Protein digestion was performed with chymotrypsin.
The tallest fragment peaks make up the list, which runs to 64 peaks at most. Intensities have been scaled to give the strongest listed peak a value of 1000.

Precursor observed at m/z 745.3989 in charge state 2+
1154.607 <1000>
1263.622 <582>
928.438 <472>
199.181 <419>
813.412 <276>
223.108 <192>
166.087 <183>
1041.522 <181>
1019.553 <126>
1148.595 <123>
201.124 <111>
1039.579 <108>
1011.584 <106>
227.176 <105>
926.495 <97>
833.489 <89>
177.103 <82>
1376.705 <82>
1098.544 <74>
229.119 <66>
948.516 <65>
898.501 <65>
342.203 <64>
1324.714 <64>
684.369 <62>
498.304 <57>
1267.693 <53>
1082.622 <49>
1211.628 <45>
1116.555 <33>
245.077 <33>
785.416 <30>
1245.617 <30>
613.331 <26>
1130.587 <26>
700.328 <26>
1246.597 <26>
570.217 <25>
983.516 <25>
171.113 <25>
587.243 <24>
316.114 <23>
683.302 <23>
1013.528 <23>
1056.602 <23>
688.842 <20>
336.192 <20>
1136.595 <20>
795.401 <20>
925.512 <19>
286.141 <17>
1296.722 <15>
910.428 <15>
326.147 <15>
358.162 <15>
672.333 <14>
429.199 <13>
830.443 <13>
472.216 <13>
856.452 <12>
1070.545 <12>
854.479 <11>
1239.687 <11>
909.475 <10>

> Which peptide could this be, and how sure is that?
- IIDEADRILDIGF (near certain, 99%)

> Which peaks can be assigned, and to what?
166.087 → y1
171.113 → internal IG
199.181 → a2
201.124 → internal ID-CO
223.108 → y2
227.176 → b2
229.119 → internal ID
245.077 → internal DE
286.141 → internal DIG
316.114 → internal DEA
336.192 → y3
342.203 → b3
358.162 → internal IDE
429.199 → internal IDEA
472.216 → internal EADR
498.304 → internal DRIL
785.416 → a7
795.401 → b7-H2O
813.412 → b7
833.489 → y7
898.501 → a8
909.475 → b8-NH3
926.495 → b8
948.516 → y8
1011.584 → a9
1019.553 → y9
1039.579 → b9
1130.587 → y10-H2O
1136.595 → b10-H2O
1148.595 → y10
1154.607 → b10
1245.617 → y11-H2O
1246.597 → y11-NH3
1263.622 → y11
1267.693 → b11
1296.722 → a12
1324.714 → b12
1376.705 → y12

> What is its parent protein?
ATP-dependent RNA helicase (B0511.6, O61815), residues 220 to 232.

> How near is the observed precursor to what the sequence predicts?
Theoretical m/z 745.3985; mass error +0.6 ppm.

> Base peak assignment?
m/z 1154.607, ion b10, the first 10 residues (IIDEADRILD), charge 1+.

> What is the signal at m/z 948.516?
The peak at m/z 948.516 comes from y8, that is, the last 8 residues (DRILDIGF), charge 1+.